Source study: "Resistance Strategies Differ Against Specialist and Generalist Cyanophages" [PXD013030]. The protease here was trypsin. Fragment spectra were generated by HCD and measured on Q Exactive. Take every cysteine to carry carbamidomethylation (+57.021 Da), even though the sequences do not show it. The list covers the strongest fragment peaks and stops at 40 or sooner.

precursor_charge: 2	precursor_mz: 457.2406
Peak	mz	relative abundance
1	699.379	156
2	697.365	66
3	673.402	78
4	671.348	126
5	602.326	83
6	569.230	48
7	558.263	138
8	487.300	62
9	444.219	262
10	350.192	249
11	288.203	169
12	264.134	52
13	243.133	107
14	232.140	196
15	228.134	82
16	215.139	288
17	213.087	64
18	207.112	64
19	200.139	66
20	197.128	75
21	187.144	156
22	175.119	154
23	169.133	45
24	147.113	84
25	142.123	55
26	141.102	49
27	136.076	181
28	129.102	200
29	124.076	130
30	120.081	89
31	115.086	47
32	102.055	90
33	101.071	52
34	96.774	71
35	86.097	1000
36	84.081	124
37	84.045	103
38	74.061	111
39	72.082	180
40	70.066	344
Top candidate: ELLNPDGR
Chance of being right: 0.99
Modified residues: none | Elemental formula: C38H64N12O14 | Calculated mass: 912.4665 Da | Precursor error: +0.2 ppm | Bonds covered: 5 of 7 | Order not shown by the fragments: E1-L2, P5-D6
Peak labels: 70.07 is imm P, 84.05 is imm E-H2O, 86.10 is imm L/I, 102.06 is a1, 175.12 is y1, 200.14 is int. LN-CO, 213.09 is int. PD, 215.14 is a2, 228.13 is int. LN, 232.14 is y2, 243.13 is b2, 444.22 is y4, 558.26 is y5, 671.35 is y6